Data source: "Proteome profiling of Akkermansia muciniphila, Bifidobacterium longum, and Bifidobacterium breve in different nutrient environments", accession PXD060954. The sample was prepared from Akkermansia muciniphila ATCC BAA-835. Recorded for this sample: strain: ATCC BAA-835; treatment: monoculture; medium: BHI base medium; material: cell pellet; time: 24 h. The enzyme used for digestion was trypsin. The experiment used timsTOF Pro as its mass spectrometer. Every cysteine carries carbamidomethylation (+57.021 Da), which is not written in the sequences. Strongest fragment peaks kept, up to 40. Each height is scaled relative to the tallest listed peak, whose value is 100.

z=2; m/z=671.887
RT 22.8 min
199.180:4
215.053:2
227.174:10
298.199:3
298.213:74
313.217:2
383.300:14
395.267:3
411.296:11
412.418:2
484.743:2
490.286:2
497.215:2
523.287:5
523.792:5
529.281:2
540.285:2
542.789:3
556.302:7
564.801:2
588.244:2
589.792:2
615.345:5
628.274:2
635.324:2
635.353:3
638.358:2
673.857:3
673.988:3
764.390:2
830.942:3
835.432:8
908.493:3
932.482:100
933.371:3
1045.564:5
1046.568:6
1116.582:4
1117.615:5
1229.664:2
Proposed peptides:
#1 IIALPAEEFALR (very strong)
Modified residues: none
Monoisotopic mass: 1341.7656 Da
Share of listed intensity explained: 79%
From protein: Glutamate--tRNA ligase (gltX, B2UN91)
Residues: 286-297
Organism: Akkermansia muciniphila
Neutral mass: 1341.759 Da
Order not shown by the fragments: E8-R12
Peak annotations: [(932.48, "y8"), (298.21, "b3"), (383.30, "a4"), (411.30, "b4"), (227.17, "b2"), (835.43, "y7"), (1046.57, "y9 M+1"), (523.79, "y9^2 M+1"), (1045.56, "y9"), (615.35, "y11^2"), (523.29, "y9^2"), (199.18, "a2"), (395.27, "internal IALP"), (635.35, "y5"), (764.39, "y6")]